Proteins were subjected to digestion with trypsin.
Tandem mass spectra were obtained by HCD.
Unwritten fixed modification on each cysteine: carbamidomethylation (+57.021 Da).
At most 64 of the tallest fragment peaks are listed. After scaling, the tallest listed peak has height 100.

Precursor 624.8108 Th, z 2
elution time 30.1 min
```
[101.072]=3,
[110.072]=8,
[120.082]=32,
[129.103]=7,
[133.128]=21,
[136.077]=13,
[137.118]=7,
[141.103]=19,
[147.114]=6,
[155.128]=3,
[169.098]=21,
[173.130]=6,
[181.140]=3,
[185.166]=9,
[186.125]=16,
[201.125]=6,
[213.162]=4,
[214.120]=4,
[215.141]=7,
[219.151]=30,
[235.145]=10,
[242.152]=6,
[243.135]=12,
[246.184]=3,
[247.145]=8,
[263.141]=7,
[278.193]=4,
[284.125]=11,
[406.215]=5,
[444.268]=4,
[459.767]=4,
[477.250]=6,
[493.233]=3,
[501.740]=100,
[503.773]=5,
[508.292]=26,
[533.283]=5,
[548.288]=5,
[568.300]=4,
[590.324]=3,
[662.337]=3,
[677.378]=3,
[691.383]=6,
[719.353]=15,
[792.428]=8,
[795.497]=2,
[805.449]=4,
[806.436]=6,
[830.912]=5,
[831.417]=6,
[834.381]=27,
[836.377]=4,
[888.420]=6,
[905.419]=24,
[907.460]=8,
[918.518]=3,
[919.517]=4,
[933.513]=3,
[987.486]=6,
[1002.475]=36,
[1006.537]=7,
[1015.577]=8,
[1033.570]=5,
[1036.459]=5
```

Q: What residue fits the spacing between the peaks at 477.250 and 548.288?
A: They sit 71.038 apart, and that matches alanine (A) (residue mass 71.037).

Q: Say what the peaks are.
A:
120.08 → imm(F)
129.10 → y1-H2O
141.10 → int. PA-CO
147.11 → y1
169.10 → int. PA
219.15 → a2
246.18 → y2
247.15 → b2
284.13 → int. PAD
406.22 → y3
477.25 → y4
493.23 → y10-NH3++
501.74 → y10++
548.29 → y5
662.34 → y6
719.35 → y7
834.38 → y8
905.42 → y9
1002.48 → y10

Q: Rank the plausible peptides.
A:
1) FVPADGNAACVK	99%

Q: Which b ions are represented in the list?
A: b2.

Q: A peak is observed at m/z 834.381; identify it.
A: The ion y8 gives the peak at m/z 834.381; it corresponds to the last 8 residues (DGNAACVK), charge 1+.

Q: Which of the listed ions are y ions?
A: y1, y2, y3, y4, y5, y6, y7, y8, y9 and y10.